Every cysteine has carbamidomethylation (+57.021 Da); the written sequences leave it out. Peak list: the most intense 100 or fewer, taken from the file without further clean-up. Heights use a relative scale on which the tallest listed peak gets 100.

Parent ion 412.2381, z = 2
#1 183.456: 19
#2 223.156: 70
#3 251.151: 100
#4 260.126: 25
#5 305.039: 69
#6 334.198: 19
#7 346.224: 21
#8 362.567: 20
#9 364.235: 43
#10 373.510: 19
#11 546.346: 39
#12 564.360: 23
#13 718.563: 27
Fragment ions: y3 at 260.126 | b2 at 251.151 | b3 at 364.235 | b5 at 564.360 | b3-18 at 346.224 | b5-18 at 546.346 | a2 at 223.156
Best match: HLIVTPSG
Conf.: low, 45%
Could also be: something else [low, 55%]
Observed mass: 822.462 Da

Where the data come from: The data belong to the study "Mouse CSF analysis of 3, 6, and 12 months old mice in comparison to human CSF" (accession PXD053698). Organisms in this study: Homo sapiens and Mus musculus. 5 µl CSF digested with LysC/trypsin in deoxycholate buffer, reduced/alkylated, STAGE-tip C18 desalted; nanoLC C18 30 cm column, 200 min gradient, Q Exactive top-10 data-dependent acquisition, label-free quantification. Sample details: clinical group: no history of neurological disease; material: cerebrospinal fluid. The digestion used trypsin. Instrument: Q Exactive (fragmentation by HCD).